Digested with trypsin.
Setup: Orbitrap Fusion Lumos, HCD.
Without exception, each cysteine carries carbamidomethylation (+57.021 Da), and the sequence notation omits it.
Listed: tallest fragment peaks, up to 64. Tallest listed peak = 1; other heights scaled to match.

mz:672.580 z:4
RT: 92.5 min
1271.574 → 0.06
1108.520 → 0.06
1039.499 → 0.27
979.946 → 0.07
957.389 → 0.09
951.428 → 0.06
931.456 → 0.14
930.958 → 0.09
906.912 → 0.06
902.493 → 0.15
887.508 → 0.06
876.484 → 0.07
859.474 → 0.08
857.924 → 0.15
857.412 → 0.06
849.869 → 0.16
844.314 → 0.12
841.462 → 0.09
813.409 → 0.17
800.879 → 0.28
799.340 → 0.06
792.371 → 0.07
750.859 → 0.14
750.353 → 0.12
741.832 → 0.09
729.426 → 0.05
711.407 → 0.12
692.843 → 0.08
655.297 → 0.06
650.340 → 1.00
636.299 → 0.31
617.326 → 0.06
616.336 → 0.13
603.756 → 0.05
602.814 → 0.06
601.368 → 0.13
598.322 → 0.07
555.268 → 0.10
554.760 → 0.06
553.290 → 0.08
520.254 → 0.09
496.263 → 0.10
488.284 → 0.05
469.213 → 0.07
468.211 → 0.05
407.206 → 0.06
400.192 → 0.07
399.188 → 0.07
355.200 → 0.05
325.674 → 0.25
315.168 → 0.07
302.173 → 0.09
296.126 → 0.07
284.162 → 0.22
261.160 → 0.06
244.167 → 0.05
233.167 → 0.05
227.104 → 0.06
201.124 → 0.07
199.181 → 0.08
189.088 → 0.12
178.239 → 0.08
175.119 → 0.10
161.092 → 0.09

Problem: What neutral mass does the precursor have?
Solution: 2686.291 Da, calculated as (m/z − 1.00728) × 4.

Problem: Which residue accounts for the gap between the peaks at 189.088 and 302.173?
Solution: Spacing 113.085 -> leucine or isoleucine (L/I), residue mass 113.084.

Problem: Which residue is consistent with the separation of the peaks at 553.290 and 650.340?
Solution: Subtraction gives 97.050, which matches the residue mass of proline (P) (97.053).

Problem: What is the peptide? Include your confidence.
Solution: STLINSLFLTDLYS(+79.97)PEYPGPSHR
Confidence in the match: 0.99

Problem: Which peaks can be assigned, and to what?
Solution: 175.119 (y1) | 496.263 (y4) | 553.290 (y5) | 650.340 (y6) | 325.674 (y6++) | 813.409 (y7) | 407.206 (y7++) | 1039.499 (y9) | 520.254 (y9++) | 603.756 (y10++) | 741.832 (y12++) | 799.340 (y13++) | 849.869 (y14++) | 979.946 (y16++) | 189.088 (b2) | 302.173 (b3) | 616.336 (b6) | 729.426 (b7) | 876.484 (b8) | 1108.520 (y10-H3PO4) | 554.760 (y10-H3PO4++) | 1271.574 (y11-H3PO4) | 636.299 (y11-H3PO4++) | 692.843 (y12-H3PO4++) | 750.353 (y13-H3PO4++) | 800.879 (y14-H3PO4++) | 857.412 (y15-H3PO4++) | 930.958 (y16-H3PO4++) | 284.162 (b3-H2O) | 598.322 (b6-H2O) | 711.407 (b7-H2O) | 859.474 (b8-NH3) | 161.092 (a2) | 201.124 (internal-SL) | 227.104 (internal-PE) | 233.167 (internal-LF-CO) | 261.160 (internal-LF) | 315.168 (internal-INS) | 750.859 (y13-H3PO4++ M+1) | 931.456 (y16-H3PO4++ M+1)

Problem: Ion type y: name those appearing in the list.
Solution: y1, y4, y5, y6, y7, y9, y10, y12, y13, y14 and y16.